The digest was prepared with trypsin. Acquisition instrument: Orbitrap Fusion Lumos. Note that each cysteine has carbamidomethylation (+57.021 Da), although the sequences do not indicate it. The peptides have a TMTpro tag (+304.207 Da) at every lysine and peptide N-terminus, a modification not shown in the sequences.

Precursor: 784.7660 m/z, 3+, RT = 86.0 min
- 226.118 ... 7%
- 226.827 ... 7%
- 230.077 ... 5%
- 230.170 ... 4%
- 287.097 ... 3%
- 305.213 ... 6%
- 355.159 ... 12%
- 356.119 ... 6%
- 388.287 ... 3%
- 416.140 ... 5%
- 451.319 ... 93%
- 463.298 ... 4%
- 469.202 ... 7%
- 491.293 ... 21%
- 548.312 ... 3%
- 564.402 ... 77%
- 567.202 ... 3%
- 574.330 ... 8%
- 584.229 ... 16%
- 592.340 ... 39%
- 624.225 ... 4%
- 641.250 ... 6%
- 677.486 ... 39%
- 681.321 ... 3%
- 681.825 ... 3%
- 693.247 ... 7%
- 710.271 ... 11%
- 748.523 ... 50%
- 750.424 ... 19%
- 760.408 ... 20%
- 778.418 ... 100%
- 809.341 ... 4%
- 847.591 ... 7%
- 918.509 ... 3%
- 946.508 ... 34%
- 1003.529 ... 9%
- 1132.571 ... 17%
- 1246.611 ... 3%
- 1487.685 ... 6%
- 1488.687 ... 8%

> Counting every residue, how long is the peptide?
16 amino acid residues.

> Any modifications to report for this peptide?
No, none to report.

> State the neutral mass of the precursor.
Neutral mass = 3 × (m/z − 1.00728) = 2351.276 Da.

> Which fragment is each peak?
[(451.319, "y1"), (564.402, "y2"), (677.486, "y3"), (748.523, "y4"), (847.591, "y5"), (491.293, "b1"), (592.340, "b2"), (778.418, "b3"), (946.508, "b5"), (1003.529, "b6"), (1132.571, "b7"), (1246.611, "b8"), (574.330, "b2-H2O"), (760.408, "b3-H2O"), (1487.685, "b11-H2O"), (463.298, "a1"), (750.424, "a3"), (918.509, "a5"), (226.118, "internal PAG"), (230.077, "internal ND"), (287.097, "internal NDG"), (355.159, "internal PAGE"), (416.140, "internal GEND"), (469.202, "internal PAGEN"), (584.229, "internal PAGEND"), (305.213, "cleaved tag"), (1488.687, "b11-H2O 13C")]

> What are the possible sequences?
WTWPAGENDGSVALLK (prob. 0.99)

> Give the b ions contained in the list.
b1, b2, b3, b5, b6, b7 and b8.

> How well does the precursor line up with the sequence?
The error is -0.4 ppm relative to the theoretical m/z of 784.7663.